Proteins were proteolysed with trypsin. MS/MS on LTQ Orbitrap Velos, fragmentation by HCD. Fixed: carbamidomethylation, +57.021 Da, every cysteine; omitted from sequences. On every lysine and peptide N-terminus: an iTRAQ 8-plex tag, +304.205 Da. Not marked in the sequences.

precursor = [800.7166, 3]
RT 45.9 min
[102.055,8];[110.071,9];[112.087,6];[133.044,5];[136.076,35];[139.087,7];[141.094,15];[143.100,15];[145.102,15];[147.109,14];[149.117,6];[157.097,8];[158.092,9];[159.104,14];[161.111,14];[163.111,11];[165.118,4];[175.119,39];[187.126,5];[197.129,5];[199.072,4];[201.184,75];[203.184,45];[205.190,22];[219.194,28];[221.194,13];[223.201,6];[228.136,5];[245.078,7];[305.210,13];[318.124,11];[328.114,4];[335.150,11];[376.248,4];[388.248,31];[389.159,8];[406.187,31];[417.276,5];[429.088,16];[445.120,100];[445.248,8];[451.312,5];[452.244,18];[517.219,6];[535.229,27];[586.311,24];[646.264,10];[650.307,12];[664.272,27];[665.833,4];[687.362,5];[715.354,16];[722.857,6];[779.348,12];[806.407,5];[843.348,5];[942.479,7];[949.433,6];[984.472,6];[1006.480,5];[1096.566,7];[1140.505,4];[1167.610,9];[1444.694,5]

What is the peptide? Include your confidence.
  M[Oxidation]M[Oxidation]DEINYAKEEACR - 0.99

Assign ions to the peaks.
175.119: y1; 335.150: y2; 406.187: y3; 535.229: y4; 664.272: y5; 1096.566: y6; 1167.610: y7; 665.833: y8 2+; 1444.694: y9; 722.857: y9 2+; 650.307: y13 3+; 452.244: b1; 843.348: b4; 158.092: y1-NH3; 318.124: y2-NH3; 389.159: y3-NH3; 517.219: y4-H2O; 646.264: y5-H2O; 779.348: b4-CH4SO; 1006.480: b6-CH4SO; 102.055: imm E; 112.087: imm R-NH3; 133.044: imm C(cam); 136.076: imm Y; 305.210: whole tag